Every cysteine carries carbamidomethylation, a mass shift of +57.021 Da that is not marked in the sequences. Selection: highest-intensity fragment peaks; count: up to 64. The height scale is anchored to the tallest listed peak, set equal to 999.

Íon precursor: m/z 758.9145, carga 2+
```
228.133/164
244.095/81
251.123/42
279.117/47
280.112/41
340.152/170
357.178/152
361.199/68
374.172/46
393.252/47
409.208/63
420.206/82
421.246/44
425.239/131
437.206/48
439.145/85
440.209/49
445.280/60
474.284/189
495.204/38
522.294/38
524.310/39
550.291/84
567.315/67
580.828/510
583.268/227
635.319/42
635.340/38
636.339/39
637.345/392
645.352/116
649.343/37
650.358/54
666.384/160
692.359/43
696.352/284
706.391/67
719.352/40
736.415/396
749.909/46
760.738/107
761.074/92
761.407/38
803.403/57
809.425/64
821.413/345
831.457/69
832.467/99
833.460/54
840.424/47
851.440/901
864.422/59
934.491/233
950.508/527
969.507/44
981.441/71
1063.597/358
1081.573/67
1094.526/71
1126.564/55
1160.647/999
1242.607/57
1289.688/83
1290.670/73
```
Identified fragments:
* 1160.647 = y9
* 851.440 = y6
* 950.508 = y7
* 580.828 = y9 2+
* 736.415 = y5
* 637.345 = y4
* 1063.597 = y8
* 474.284 = y3
* 340.152 = b3-NH3
* 228.133 = b2
* 666.384 = b6
* 357.178 = b3
* 425.239 = int PLVD
* 645.352 = y10 2+
* 550.291 = b5-NH3
* 1289.688 = y10
* 244.095 = int NE
* 361.199 = y2
* 567.315 = b5
* 437.206 = b4-NH3
* 749.909 = parent-H2O 2+
* 524.310 = int PLVDV
* 636.339 = y10-H2O 2+
Likeliest peptide: LNEPLVDVYLWR, probability 0.99
Theoretical neutral mass: 1515.8086 Da
Mass error: +3.9 ppm
Backbone bonds with an ion: 9 of 11
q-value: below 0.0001
Precursor neutral mass: 1515.814 Da
Order not shown by the fragments: L1-N2, W11-R12

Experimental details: The analysed material came from Adineta vaga. Recorded for this sample: material: whole animal soluble protein extract. Proteolysis: trypsin. The mass spectrometer used for acquisition was timsTOF Pro.